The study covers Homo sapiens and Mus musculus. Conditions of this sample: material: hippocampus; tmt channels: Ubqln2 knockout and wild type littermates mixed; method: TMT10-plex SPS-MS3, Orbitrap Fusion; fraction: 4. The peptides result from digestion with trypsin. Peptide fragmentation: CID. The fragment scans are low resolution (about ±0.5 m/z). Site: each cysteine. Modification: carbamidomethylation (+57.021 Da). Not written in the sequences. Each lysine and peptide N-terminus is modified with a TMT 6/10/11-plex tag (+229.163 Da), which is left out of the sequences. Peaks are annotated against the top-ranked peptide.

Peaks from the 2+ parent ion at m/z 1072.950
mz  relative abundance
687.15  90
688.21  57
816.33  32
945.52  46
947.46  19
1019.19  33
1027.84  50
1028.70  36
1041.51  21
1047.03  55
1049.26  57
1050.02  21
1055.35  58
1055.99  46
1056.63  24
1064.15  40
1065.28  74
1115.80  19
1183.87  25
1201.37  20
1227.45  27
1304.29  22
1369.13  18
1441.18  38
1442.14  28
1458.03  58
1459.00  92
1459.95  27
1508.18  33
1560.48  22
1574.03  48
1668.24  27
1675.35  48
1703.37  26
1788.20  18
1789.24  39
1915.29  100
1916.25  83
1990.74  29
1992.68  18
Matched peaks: 687.15 = b4, 816.33 = b5, 945.52 = b6, 1056.63 = b7-H2O, 1064.15 = precursor-H2O++
Likeliest peptide: QLTDEEECCICMDGR (prob. 0.90)
Mods: only the fixed ones
Molecular formula: C80[13C]4H138N23[15N]O33S4
Calculated monoisotopic mass: 2143.8846 Da
Matched intensity: 14%
Observed mass: 2143.885 Da
Order not shown by the fragments: Q1-D4, E7-R15